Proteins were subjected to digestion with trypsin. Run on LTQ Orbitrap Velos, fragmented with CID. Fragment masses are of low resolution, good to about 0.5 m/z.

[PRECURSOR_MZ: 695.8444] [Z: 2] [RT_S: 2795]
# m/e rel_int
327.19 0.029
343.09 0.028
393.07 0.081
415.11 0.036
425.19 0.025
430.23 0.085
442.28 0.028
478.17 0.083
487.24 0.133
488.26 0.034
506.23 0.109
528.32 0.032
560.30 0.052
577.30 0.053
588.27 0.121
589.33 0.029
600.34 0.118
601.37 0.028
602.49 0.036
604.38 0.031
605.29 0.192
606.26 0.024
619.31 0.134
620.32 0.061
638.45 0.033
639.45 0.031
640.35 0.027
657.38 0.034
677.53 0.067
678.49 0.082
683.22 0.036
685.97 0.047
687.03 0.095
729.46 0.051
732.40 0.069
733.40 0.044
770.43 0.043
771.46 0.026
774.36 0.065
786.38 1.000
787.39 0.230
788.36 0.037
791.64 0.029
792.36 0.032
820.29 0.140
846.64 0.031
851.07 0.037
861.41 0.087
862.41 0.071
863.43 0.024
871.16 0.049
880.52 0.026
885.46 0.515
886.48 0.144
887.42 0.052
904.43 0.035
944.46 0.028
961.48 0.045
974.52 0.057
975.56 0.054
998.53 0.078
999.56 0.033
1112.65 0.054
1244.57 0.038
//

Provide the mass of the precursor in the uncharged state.
1389.674 Da. Working: subtract the proton mass 1.00728 from the m/z, then multiply by 2.

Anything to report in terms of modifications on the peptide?
None.

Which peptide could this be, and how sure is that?
YDNLVGELGGPEK
Chance of being right: 99%
Other contenders: none in contention

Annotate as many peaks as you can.
y8 (786.38) | y9 (885.46) | y8 isotope (787.39) | b5 (605.29) | y9 isotope (886.48) | y5 (487.24) | b5-NH3 (588.27) | y6 (600.34) | b4 (506.23) | prec-H2O++ (687.03) | y4 (430.23) | a4 (478.17) | b3 (393.07) | y10 (998.53) | b7-NH3 (774.36) | y11 (1112.65) | a5 (577.30) | y7 (729.46) | b9 (961.48) | b12 (1244.57) | b8 (904.43) | y10 isotope (999.56) | b5-NH3 isotope (589.33) | y6 isotope (601.37) | b9-NH3 (944.46) | b5 isotope (606.26)

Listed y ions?
y4, y5, y6, y7, y8, y9, y10 and y11.

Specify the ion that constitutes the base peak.
At m/z 786.38: y8, corresponding to the last 8 residues (GELGGPEK), charge 1+.

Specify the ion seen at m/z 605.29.
m/z 605.29 is assigned as b5, that is, the first 5 residues (YDNLV), charge 1+.

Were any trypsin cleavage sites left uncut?
Missed sites: 0.